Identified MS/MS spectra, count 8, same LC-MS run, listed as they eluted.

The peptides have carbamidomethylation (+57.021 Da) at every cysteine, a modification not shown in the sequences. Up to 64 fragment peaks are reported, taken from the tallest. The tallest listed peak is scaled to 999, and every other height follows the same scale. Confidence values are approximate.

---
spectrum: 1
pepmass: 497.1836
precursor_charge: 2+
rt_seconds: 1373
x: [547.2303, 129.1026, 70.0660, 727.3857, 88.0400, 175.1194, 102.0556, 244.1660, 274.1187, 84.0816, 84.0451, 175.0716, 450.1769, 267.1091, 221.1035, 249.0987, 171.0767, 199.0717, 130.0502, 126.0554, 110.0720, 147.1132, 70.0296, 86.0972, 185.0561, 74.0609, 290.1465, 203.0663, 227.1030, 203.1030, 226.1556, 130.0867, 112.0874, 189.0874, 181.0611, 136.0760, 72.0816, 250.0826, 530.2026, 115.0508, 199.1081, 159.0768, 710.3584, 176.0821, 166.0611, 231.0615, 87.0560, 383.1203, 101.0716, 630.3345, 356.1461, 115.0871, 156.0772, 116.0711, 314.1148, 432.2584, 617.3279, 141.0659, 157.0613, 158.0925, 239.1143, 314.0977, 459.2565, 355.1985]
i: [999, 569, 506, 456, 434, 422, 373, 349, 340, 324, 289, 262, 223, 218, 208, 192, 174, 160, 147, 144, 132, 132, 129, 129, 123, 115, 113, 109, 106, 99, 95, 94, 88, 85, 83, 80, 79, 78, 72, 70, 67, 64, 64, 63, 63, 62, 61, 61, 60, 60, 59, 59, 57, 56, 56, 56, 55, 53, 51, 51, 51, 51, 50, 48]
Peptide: ESDDPCDR
Reliability: high, 98%
Chemical formula: C36H56N12O19S
Neutral mass: 992.353 Da
Stretches of unproven order: E1-D4
Labelled peaks:
70.0660 imm(P)
84.0451 imm(E-H2O)
88.0400 imm(D)
102.0556 a1
112.0874 imm(R-NH3)
158.0925 y1-NH3
175.1194 y1
189.0874 a2
199.0717 b2-H2O
274.1187 y4++
290.1465 y2
314.0977 b3-H2O
450.1769 y3
530.2026 y4-NH3
547.2303 y4

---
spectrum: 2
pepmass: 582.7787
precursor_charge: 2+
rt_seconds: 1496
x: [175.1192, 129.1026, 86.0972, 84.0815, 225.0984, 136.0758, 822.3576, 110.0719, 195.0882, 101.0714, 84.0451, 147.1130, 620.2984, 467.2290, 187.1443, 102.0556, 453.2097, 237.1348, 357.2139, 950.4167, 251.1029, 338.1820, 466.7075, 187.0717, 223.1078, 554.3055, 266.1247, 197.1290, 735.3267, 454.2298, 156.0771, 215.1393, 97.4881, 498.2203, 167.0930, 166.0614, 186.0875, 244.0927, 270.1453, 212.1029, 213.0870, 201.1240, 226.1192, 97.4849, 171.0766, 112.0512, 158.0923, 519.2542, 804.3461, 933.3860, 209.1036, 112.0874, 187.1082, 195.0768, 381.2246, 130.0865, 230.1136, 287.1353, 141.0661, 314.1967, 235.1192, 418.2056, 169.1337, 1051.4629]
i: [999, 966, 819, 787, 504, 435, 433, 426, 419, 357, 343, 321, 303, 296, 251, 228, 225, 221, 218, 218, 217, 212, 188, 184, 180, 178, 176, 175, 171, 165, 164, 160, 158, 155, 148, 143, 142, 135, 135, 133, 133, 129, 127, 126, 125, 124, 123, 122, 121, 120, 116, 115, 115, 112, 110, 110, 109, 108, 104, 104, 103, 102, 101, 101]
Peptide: LTQSDTTNER
Reliability: high, 99%
Chemical formula: C45H77N15O21
Neutral mass: 1163.543 Da
Stretches of unproven order: N8-E9
Labelled peaks:
84.0451 imm(E-H2O)
86.0972 imm(L/I)
101.0714 imm(Q)
102.0556 imm(E)
112.0874 imm(R-NH3)
158.0923 y1-NH3
175.1192 y1
187.1443 a2
197.1290 b2-H2O
215.1393 b2
287.1353 y2-NH3
418.2056 y3
466.7075 y8-H2O++
519.2542 y4
620.2984 y5
735.3267 y6
804.3461 y7-H2O
822.3576 y7
933.3860 y8-NH3
950.4167 y8
1051.4629 y9

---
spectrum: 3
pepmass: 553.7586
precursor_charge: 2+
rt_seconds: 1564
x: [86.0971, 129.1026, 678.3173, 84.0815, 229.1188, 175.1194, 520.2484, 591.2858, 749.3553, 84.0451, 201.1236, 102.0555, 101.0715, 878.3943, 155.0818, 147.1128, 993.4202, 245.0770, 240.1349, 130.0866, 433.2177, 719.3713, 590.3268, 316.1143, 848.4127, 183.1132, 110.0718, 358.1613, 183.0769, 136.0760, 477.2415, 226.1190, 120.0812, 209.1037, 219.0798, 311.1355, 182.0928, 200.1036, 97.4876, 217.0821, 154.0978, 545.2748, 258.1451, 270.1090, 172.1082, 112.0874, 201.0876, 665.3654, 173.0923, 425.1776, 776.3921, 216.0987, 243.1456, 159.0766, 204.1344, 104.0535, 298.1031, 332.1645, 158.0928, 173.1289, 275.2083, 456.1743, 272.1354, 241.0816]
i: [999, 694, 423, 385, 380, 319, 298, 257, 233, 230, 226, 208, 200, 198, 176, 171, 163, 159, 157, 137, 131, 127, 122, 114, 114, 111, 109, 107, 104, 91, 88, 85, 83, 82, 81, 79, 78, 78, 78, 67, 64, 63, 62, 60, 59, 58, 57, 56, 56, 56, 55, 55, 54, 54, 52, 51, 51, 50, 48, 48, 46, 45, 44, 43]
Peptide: IDEASASGSNR
Reliability: high, 99%
Chemical formula: C42H71N15O20
Neutral mass: 1105.503 Da
Stretches of unproven order: G8-N10
Labelled peaks:
84.0451 imm(E-H2O)
86.0971 imm(L/I)
102.0555 imm(E)
112.0874 imm(R-NH3)
158.0928 y1-NH3
159.0766 AS internal
173.0923 EA-CO internal
175.1194 y1
183.0769 EA-H2O internal
201.0876 EA internal
201.1236 a2
216.0987 ASG internal
217.0821 DE-CO internal
229.1188 b2
245.0770 DE internal
272.1354 y2-NH3
298.1031 DEA-H2O internal
316.1143 DEA internal
358.1613 b3
433.2177 y4
520.2484 y5
591.2858 y6
678.3173 y7
749.3553 y8
878.3943 y9
993.4202 y10

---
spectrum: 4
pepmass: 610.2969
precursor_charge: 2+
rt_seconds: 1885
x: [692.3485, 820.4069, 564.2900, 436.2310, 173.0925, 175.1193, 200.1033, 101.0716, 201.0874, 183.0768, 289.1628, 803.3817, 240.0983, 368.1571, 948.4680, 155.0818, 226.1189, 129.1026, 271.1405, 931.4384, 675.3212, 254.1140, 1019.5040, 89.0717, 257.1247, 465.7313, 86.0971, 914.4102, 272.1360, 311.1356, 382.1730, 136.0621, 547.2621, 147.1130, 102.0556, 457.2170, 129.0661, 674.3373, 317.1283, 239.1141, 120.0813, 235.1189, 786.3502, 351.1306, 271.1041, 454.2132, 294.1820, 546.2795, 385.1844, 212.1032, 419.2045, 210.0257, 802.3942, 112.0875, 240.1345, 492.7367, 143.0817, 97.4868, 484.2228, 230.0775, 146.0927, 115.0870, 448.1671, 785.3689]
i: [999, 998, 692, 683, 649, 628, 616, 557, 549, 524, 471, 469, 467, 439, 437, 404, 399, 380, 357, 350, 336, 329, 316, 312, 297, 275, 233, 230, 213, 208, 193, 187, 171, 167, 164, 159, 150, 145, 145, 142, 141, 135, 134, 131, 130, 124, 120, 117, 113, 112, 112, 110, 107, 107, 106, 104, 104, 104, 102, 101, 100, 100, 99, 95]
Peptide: EAAQQQQFNR
Reliability: high, 99%
Chemical formula: C50H78N18O18
Neutral mass: 1218.579 Da
Stretches of unproven order: E1-A2
Labelled peaks:
101.0716 imm(Q)
102.0556 a1
112.0875 imm(R-NH3)
115.0870 AA-CO internal
120.0813 imm(F)
143.0817 AA internal
173.0925 a2
175.1193 y1
183.0768 b2-H2O
200.1033 AQ internal
201.0874 b2
254.1140 b3-H2O
257.1247 QQ internal
271.1405 AAQ internal
272.1360 y2-NH3
289.1628 y2
382.1730 b4-H2O
385.1844 QQQ internal
419.2045 y3-NH3
436.2310 y3
546.2795 y4-H2O
547.2621 y4-NH3
564.2900 y4
675.3212 y5-NH3
692.3485 y5
803.3817 y6-NH3
820.4069 y6
914.4102 b8-NH3
948.4680 y7
1019.5040 y8

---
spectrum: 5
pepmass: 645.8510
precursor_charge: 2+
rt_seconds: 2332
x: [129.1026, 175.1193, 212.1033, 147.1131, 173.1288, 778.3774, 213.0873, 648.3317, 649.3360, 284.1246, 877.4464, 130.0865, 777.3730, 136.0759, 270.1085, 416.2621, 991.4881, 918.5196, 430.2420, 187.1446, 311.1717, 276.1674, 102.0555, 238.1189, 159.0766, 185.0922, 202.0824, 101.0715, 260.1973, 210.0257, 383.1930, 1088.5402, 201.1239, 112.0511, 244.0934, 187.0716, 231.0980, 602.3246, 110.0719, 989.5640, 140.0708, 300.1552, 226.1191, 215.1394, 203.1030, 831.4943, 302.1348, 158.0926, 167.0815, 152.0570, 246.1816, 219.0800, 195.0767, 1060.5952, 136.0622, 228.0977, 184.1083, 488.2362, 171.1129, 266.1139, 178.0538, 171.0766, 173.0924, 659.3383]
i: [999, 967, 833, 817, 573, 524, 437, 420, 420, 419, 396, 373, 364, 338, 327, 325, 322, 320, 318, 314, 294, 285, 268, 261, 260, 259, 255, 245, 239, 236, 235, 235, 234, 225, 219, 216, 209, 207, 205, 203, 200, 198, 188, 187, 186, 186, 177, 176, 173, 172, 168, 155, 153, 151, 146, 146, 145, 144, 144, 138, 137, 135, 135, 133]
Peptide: ETAASSKDQILK
Reliability: high, 99%
Chemical formula: C54H95N15O21
Neutral mass: 1289.687 Da
Stretches of unproven order: E1-T2, S6-I10
Labelled peaks:
101.0715 imm(Q)
102.0555 a1
129.1026 y1-H2O
130.0865 y1-NH3
147.1131 y1
203.1030 a2
213.0873 b2-H2O
231.0980 b2
260.1973 y2
284.1246 b3-H2O
302.1348 b3
831.4943 y7
918.5196 y8
989.5640 y9
1060.5952 y10

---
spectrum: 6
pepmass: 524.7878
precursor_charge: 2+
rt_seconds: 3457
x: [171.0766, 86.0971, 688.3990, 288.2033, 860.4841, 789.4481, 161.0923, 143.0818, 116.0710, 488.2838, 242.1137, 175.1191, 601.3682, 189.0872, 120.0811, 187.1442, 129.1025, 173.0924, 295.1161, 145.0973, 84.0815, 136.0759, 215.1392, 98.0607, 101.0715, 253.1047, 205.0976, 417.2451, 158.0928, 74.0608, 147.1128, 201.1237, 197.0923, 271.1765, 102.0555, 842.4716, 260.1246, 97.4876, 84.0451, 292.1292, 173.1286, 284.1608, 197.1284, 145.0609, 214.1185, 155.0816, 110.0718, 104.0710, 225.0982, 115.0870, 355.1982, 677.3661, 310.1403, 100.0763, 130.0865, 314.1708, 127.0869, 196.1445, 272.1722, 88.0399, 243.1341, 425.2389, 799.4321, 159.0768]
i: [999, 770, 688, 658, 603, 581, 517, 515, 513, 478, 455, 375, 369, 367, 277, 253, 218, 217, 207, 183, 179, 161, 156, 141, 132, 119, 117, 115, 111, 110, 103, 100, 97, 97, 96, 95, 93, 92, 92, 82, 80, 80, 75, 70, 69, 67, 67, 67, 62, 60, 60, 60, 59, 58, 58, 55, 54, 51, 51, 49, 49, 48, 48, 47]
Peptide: STATSLAELR
Reliability: high, 99%
Chemical formula: C43H77N13O17
Neutral mass: 1047.561 Da
Stretches of unproven order: S1-T2
Labelled peaks:
74.0608 imm(T)
84.0451 imm(E-H2O)
86.0971 imm(L/I)
102.0555 imm(E)
145.0973 TA-CO internal
155.0816 TA-H2O internal
158.0928 y1-NH3
161.0923 a2
171.0766 b2-H2O
173.0924 TA internal
173.1286 SL-CO internal
175.1191 y1
189.0872 b2
201.1237 SL internal
215.1392 EL-CO internal
242.1137 b3-H2O
243.1341 EL internal
260.1246 b3
271.1765 y2-NH3
288.2033 y2
314.1708 LAE internal
417.2451 y3
488.2838 y4
601.3682 y5
688.3990 y6
789.4481 y7
842.4716 y8-H2O
860.4841 y8

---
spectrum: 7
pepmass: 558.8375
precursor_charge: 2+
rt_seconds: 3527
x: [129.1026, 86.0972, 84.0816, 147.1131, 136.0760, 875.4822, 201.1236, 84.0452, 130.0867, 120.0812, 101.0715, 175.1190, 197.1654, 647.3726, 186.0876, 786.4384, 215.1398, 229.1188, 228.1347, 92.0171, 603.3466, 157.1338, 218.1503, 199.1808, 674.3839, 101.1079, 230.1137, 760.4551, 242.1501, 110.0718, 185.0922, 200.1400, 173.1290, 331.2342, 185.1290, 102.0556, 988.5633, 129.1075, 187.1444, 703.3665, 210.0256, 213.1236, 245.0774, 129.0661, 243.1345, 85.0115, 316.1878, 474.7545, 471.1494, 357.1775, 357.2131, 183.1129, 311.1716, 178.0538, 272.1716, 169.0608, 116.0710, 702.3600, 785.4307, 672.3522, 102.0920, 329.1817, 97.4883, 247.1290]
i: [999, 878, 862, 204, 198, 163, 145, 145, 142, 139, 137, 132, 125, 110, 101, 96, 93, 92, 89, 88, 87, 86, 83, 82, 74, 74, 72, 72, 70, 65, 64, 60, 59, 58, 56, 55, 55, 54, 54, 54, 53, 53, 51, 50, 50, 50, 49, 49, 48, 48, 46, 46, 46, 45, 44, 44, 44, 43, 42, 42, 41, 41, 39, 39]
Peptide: KIDLSTQLAK
Reliability: high, 99%
Chemical formula: C49H89N13O16
Neutral mass: 1115.660 Da
Stretches of unproven order: S5-Q7
Labelled peaks:
84.0452 imm(Q-NH3)
84.0816 imm(K-NH3)
86.0972 imm(L/I)
101.0715 imm(Q)
101.1079 a1
129.1026 y1-H2O
130.0867 y1-NH3
147.1131 y1
200.1400 y2-H2O
201.1236 y2-NH3
218.1503 y2
331.2342 y3
357.2131 b3
647.3726 y6
760.4551 y7
786.4384 b7
875.4822 y8
988.5633 y9

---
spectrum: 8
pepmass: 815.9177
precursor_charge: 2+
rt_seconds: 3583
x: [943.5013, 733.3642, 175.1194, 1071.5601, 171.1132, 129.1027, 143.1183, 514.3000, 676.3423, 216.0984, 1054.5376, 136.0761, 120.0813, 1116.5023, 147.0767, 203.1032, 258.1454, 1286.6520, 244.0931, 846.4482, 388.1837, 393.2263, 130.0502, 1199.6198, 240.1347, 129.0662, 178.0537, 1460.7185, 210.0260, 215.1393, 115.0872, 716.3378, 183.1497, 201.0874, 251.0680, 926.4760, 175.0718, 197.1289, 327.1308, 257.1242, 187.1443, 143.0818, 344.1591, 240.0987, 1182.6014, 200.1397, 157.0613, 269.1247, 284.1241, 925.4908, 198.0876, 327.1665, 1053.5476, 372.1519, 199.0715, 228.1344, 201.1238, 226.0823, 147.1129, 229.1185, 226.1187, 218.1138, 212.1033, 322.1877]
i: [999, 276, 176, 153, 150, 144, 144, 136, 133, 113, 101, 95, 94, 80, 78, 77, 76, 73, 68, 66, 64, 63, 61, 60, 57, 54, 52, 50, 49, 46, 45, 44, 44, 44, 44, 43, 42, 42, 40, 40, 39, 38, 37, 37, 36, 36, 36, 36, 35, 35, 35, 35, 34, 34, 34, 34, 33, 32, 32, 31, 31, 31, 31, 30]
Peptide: AVSSSQQPLGPGEAFR
Reliability: high, 99%
Chemical formula: C70H111N21O24
Neutral mass: 1629.821 Da
Stretches of unproven order: A1-V2, P11-E13
Labelled peaks:
120.0813 imm(F)
143.1183 a2
147.0767 SS-CO internal
157.0613 SS-H2O internal
171.1132 b2
175.0718 SS internal
175.1194 y1
198.0876 SQ-H2O internal
201.0874 EA internal
212.1033 GPG internal
216.0984 SQ internal
226.1187 QP internal
240.1347 b3-H2O
257.1242 QQ internal
258.1454 b3
284.1241 PGE internal
322.1877 y2
327.1665 b4-H2O
344.1591 SQQ internal
393.2263 y3
676.3423 y6
716.3378 y7-NH3
733.3642 y7
846.4482 y8
925.4908 y9-H2O
926.4760 y9-NH3
943.5013 y9
1053.5476 y10-H2O
1054.5376 y10-NH3
1071.5601 y10
1182.6014 y11-NH3
1199.6198 y11
1286.6520 y12
1460.7185 y14

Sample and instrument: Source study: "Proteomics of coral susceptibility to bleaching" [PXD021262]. The sample: organism: Montipora capitata; material: coral tissue and skeletal matrix. The proteins were cleaved with trypsin. Precursors were fragmented using HCD; instrument: Q Exactive.